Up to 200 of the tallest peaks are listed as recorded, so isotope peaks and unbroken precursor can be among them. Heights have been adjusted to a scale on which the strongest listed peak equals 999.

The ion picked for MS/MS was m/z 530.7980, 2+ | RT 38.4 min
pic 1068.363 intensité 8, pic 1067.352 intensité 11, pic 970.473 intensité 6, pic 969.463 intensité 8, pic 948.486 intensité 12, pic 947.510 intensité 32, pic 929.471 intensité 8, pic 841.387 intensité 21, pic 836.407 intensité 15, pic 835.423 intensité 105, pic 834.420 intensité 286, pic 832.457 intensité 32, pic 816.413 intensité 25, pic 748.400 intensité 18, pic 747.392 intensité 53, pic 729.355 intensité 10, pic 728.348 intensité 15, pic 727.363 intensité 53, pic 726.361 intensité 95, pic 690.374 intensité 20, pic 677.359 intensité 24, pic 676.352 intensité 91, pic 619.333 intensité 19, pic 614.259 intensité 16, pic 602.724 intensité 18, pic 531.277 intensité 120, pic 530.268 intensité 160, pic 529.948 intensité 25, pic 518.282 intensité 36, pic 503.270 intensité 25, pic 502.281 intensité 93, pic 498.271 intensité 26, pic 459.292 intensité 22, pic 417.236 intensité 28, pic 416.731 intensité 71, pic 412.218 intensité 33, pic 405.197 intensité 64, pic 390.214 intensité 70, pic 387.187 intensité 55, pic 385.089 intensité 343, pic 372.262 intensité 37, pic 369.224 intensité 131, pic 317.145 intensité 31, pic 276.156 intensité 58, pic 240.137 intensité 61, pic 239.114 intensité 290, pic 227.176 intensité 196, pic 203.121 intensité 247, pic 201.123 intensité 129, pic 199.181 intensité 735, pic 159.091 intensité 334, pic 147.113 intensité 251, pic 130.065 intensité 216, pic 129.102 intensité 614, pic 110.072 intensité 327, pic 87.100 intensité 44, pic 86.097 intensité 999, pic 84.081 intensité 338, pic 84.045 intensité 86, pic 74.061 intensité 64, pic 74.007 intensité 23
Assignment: LLSAGTIEEK
Chance of being right: 0.99
Alternative assignments: none in contention
Molecular formula: C46H81N11O17 | Calculated mass: 1059.5812 Da | Intensity explained: 59% | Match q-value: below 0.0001 | Precursor neutral mass: 1059.581 Da | Stretches of unproven order: none
Peak identities: 147.11 [y1]; 276.16 [y2]; 405.20 [y3]; 518.28 [y4]; 619.33 [y5]; 676.35 [y6]; 747.39 [y7]; 834.42 [y8]; 947.51 [y9]; 227.18 [b2]; 129.10 [y1-H2O]; 387.19 [y3-H2O]; 816.41 [y8-H2O]; 199.18 [a2]; 201.12 [LS internal]; 317.15 [SAGT internal]; 74.06 [imm T]; 84.05 [imm E-H2O]; 84.08 [imm K-NH3]; 86.10 [imm L/I]; 87.10 [imm L/I isotope]; 677.36 [y6 isotope]; 748.40 [y7 isotope]; 835.42 [y8 isotope]

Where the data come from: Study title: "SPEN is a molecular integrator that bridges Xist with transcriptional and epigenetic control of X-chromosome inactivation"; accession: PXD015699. The sample comes from Mus musculus. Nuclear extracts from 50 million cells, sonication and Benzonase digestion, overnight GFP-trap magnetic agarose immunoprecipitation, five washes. Experimental condition: material: nuclear extract; extract: GFP-trap immunoprecipitate. Digestion enzyme: trypsin. Spectra were acquired by HCD fragmentation; the instrument was Q Exactive HF-X.